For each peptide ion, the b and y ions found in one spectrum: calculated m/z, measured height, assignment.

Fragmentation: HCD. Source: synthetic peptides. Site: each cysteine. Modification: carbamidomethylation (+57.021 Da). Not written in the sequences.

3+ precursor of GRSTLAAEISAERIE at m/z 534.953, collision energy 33
148.0604/6 [y1]  261.1445/2 [y2]  293.6690/2 [b6++]  329.1876/5 [b7++]
352.6823/2 [y6++]  393.7089/4 [b8++]  402.2096/2 [b4]  409.2243/1 [y7++]
417.2456/8 [y3]  493.7669/2 [b10++]  515.2936/9 [b5]  546.2882/24 [y4]
586.3307/26 [b6]  617.3253/36 [y5]  657.3679/33 [b7]  671.8573/8 [b13++]
704.3574/100 [y6]  728.3994/1 [b14++]  786.4105/77 [b8]  817.4414/19 [y7]
899.4945/3 [b9]  946.4840/5 [y8]  1017.5211/1 [y9]

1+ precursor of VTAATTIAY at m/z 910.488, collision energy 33
182.0812/7 [y1]  201.1234/34 [b2]  253.1183/27 [y2]  272.1605/44 [b3]
343.1976/100 [b4]  444.2453/29 [b5]  545.2930/29 [b6]  658.3770/10 [b7]

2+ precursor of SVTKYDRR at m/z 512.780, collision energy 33
175.1190/100 [y1]  187.1077/73 [b2]  331.2201/97 [y2]  369.2063/23 [y5++]
419.7301/63 [y6++]  425.7245/10 [b7++]  469.2643/12 [y7++]  609.3104/11 [y4]
694.3406/61 [b6]  838.4530/12 [y6]  850.4418/18 [b7]

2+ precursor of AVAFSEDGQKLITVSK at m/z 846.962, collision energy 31
147.1128/19 [y1]  171.1128/67 [b2]  234.1448/82 [y2]  242.1499/100 [b3]
333.2133/26 [y3]  389.2183/12 [b4]  434.2609/70 [y4]  476.2504/6 [b5]
487.3057/4 [y9++]  517.2511/3 [b10++]  544.8192/5 [y10++]  547.3450/24 [y5]
573.7931/2 [b11++]  605.2930/2 [b6]  609.3405/7 [y11++]  652.8564/46 [y12++]
660.4291/23 [y6]  680.8590/2 [b13++]  720.3199/7 [b7]  726.3907/60 [y13++]
761.9092/88 [y14++]  777.3414/2 [b8]  788.5240/19 [y7]  811.4434/11 [y15++]
905.4000/12 [b9]  916.5826/5 [y8]  973.6041/42 [y9]  1033.4949/9 [b10]
1088.6310/32 [y10]  1146.5790/18 [b11]  1217.6736/25 [y11]  1259.6631/18 [b12]
1304.7056/59 [y12]  1360.7107/6 [b13]  1451.7740/13 [y13]  1522.8112/12 [y14]

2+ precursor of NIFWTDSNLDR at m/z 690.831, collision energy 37
175.1190/65 [y1]  228.1343/69 [b2]  290.1459/7 [y2]  375.2027/29 [b3]
403.2299/4 [y3]  517.2729/5 [y4]  561.2820/2 [b4]  604.3049/87 [y5]
719.3318/32 [y6]  820.3795/93 [y7]  1006.4589/88 [y8]  1153.5272/100 [y9]

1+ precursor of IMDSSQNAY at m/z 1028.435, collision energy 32
182.0812/17 [y1]  245.1318/68 [b2]  253.1183/23 [y2]  360.1588/100 [b3]
367.1612/21 [y3]  447.1908/47 [b4]  495.2198/16 [y4]  534.2228/19 [b5]
662.2814/34 [b6]  776.3243/36 [b7]  847.3615/52 [b8]

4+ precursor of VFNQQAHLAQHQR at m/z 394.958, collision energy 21
175.1190/1 [y1]  220.6219/2 [y3++]  247.1441/12 [b2]  303.1775/4 [y2]
320.1697/2 [y5++]  376.7117/5 [y6++]  406.2146/6 [y10+++]  413.2037/1 [b7++]
440.2365/6 [y3]  444.2289/88 [y11+++]  445.2412/13 [y7++]  480.7597/19 [y8++]
493.2518/100 [y12+++]  544.7891/23 [y9++]  568.2950/4 [y4]  608.8183/22 [y10++]
639.3322/5 [y5]  665.8398/18 [y11++]  752.4162/2 [y6]

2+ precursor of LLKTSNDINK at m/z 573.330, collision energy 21
147.1128/6 [y1]  227.1754/15 [b2]  261.1557/10 [y2]  355.2704/11 [b3]
374.2398/13 [y3]  456.3181/9 [b4]  460.2458/100 [y8++]  489.2667/1 [y4]
516.7878/26 [y9++]  603.3097/5 [y5]  690.3417/18 [y6]  772.4199/12 [b7]
791.3893/61 [y7]  885.5040/8 [b8]  919.4843/37 [y8]  999.5469/9 [b9]

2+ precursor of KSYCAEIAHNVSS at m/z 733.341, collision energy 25
193.0819/2 [y2]  216.1343/3 [b2]  379.1976/1 [b3]  406.1932/3 [y4]
530.7477/16 [b9++]  539.2283/2 [b4]  543.2521/9 [y5]  544.2455/1 [y10++]
587.7691/80 [b10++]  610.2654/2 [b5]  614.2892/9 [y6]  637.3033/100 [b11++]
680.8193/43 [b12++]  727.3734/4 [y7]  739.3079/4 [b6]  852.3920/8 [b7]
856.4159/2 [y8]  923.4291/9 [b8]  927.4531/3 [y9]  1060.4880/8 [b9]
1087.4836/2 [y10]  1250.5470/2 [y11]  1337.5791/4 [y12]

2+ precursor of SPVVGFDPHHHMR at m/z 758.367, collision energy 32
175.1190/13 [y1]  185.0921/20 [b2]  284.1605/42 [b3]  306.1594/6 [y2]
383.2289/9 [b4]  407.6981/11 [y6++]  440.2504/4 [b5]  443.2184/15 [y3]
465.2116/2 [y7++]  567.2565/11 [y9++]  580.2773/12 [y4]  587.3188/2 [b6]
616.7907/16 [y10++]  666.3250/5 [y11++]  702.3457/9 [b7]  714.8513/9 [y12++]
717.3362/4 [y5]  814.3889/100 [y6]  929.4159/9 [y7]  1073.5164/4 [b10]
1076.4843/9 [y8]  1133.5057/41 [y9]  1232.5742/22 [y10]  1331.6426/8 [y11]
1341.6157/2 [b12]

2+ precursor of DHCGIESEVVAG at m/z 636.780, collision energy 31
147.0764/31 [y2]  246.1448/13 [y3]  253.0931/5 [b2]  356.6396/2 [b6++]
400.1556/4 [b7++]  413.1238/5 [b3]  464.6769/30 [b8++]  470.1452/4 [b4]
514.2111/23 [b9++]  563.7453/3 [b10++]  583.2293/13 [b5]  712.2719/21 [b6]
799.3040/8 [b7]  928.3465/87 [b8]  1027.4149/100 [b9]  1126.4834/18 [b10]